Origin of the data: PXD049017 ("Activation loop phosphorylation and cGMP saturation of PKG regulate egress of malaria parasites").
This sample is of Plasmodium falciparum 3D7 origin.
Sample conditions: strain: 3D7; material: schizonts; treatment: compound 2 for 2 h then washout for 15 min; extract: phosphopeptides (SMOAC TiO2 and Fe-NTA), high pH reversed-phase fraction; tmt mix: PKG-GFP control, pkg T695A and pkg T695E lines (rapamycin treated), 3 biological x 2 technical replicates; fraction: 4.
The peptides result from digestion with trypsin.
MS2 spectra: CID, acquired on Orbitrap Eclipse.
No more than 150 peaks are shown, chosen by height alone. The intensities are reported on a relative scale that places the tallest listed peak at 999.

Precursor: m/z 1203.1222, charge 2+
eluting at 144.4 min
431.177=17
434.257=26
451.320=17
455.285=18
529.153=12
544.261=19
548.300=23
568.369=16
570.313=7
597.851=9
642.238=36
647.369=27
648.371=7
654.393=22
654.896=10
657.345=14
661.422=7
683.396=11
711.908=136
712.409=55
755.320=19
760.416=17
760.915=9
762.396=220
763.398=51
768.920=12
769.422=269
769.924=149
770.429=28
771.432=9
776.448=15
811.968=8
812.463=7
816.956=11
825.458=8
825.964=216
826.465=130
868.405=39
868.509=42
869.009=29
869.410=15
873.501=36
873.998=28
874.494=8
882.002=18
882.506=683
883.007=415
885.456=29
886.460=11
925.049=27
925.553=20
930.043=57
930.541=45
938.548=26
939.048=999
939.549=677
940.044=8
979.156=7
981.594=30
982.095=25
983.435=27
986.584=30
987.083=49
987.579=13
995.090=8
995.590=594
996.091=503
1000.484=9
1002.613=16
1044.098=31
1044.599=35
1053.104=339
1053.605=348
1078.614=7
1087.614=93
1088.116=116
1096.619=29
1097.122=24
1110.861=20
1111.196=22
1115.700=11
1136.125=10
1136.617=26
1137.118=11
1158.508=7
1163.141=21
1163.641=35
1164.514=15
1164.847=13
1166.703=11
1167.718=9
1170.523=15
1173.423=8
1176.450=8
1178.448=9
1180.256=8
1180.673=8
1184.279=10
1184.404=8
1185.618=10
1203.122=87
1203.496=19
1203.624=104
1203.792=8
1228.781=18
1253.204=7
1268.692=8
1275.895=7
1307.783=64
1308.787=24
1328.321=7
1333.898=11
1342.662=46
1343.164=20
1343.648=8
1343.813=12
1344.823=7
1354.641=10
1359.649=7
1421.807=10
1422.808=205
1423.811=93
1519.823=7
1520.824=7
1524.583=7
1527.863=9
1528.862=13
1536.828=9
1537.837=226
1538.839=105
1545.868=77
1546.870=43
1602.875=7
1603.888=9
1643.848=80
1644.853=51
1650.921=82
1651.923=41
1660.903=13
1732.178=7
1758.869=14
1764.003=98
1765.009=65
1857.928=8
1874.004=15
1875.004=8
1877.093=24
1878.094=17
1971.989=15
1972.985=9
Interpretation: [TMTpro]-ENVDK[TMTpro]LDDLLLIDS[Phospho]D [very strong]
PTMs: a TMTpro tag on the N-terminus, a TMTpro tag on K5 and phosphorylation on S14
Molecular formula: C89[13C]14H172N19[15N]4O39P
Theoretical neutral mass: 2404.2271 Da
Precursor mass error: +1.1 ppm
Intensity explained: 89%
Bond coverage: 12 of 14
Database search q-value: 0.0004
From protein: CCR4-associated factor 16, putative (PF3D7_1434000, Q8ILC3)
Position in protein: 243-257
Organism: Plasmodium falciparum
Measured neutral mass: 2404.230 Da
Matched peaks: y4-H3PO4 = 431.18, b1 = 434.26, internal DLLL = 455.29, y4 = 529.15, y5-H3PO4 = 544.26, b2 = 548.30, y5 = 642.24, b3 = 647.37, b3 isotope = 648.37, y6-H3PO4 = 657.35, internal DK[TMTpro]L = 661.42, b7++ = 711.91, b7++ isotope = 712.41, y6 = 755.32, b8-H2O++ = 760.42, b8-H2O++ isotope = 760.92, b4 = 762.40, b4 isotope = 763.40, b8++ = 769.42, b8++ isotope = 769.92, b8++ 2nd isotope = 770.43, internal DK[TMTpro]LD = 776.45, b9-H2O++ = 816.96, b9++ = 825.96, b9++ isotope = 826.47, y7 = 868.41, y7 isotope = 869.41, b10-H2O++ = 873.50, b10-H2O++ isotope = 874.00, b10-H2O++ 2nd isotope = 874.49, b10++ = 882.51, b10++ isotope = 883.01, y8-H3PO4 = 885.46, y8-H3PO4 isotope = 886.46, b11-H2O++ = 930.04, b11-H2O++ isotope = 930.54, b11++ = 939.05, b11++ isotope = 939.55, b11++ 2nd isotope = 940.04, y8 = 983.44, b12-H2O++ = 986.58, b12-NH3++ = 987.08, b12-NH3++ isotope = 987.58, b12++ = 995.59, b12++ isotope = 996.09, y9-H3PO4 = 1000.48, b13-H2O++ = 1044.10, b13-H2O++ isotope = 1044.60, b13++ = 1053.10, b13++ isotope = 1053.61, b14-H3PO4++ = 1087.61, b14-H3PO4++ isotope = 1088.12, precursor++ = 1203.12, precursor++ isotope = 1203.62, b6 = 1307.78, b6 isotope = 1308.79, b7 = 1422.81, b7 isotope = 1423.81, b8-H2O = 1519.82, b8-H2O isotope = 1520.82, b8 = 1537.84, b8 isotope = 1538.84, y11-H3PO4 = 1545.87, y11-H3PO4 isotope = 1546.87, y11 = 1643.85, y11 isotope = 1644.85, b9 = 1650.92, b9 isotope = 1651.92, y12-H3PO4 = 1660.90, y12 = 1758.87, b10 = 1764.00, b10 isotope = 1765.01, y13 = 1857.93, y14-H3PO4 = 1874.00, y14-H3PO4 isotope = 1875.00, b11 = 1877.09, b11 isotope = 1878.09, y14 = 1971.99, y14 isotope = 1972.99